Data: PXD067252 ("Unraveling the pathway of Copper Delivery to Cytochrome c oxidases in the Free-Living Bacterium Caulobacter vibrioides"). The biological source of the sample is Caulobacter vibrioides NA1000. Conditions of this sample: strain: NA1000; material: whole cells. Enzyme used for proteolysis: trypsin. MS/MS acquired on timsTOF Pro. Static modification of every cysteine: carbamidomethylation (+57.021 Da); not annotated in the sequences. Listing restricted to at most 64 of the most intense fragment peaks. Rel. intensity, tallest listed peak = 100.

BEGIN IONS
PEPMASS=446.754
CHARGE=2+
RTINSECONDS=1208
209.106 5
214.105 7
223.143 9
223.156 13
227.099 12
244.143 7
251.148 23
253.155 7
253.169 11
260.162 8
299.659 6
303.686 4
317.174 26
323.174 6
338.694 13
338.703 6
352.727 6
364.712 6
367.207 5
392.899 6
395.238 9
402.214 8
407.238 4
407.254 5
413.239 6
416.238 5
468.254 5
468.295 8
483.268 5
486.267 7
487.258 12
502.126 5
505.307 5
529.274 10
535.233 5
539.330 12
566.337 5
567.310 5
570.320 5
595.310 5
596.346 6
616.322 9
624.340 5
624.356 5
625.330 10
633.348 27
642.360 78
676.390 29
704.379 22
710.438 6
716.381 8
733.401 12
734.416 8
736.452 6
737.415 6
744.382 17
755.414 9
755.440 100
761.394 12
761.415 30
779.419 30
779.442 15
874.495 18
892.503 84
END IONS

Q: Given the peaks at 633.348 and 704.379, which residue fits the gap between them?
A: The residue matching the gap of 71.031 is alanine (A), residue mass 71.037.

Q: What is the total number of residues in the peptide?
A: Peptide length = 8 residues.

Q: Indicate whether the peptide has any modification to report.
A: Nope.

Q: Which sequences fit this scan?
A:
1. HLRPEAGL: secure, 98%

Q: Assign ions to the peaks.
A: 260.162 -> y3+, 642.360 -> y6+, 755.440 -> y7+, 251.148 -> b2+, 407.254 -> b3+, 633.348 -> b5+, 317.174 -> b5++, 704.379 -> b6+, 761.415 -> b7+, 468.254 -> y5-H2O+, 624.340 -> y6-H2O+, 625.330 -> y6-NH3+, 244.143 -> b4-NH3++, 616.322 -> b5-NH3+, 744.382 -> b7-NH3+, 223.156 -> a2+, 676.390 -> a6+, 892.503 -> parent+

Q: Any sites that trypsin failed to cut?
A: None.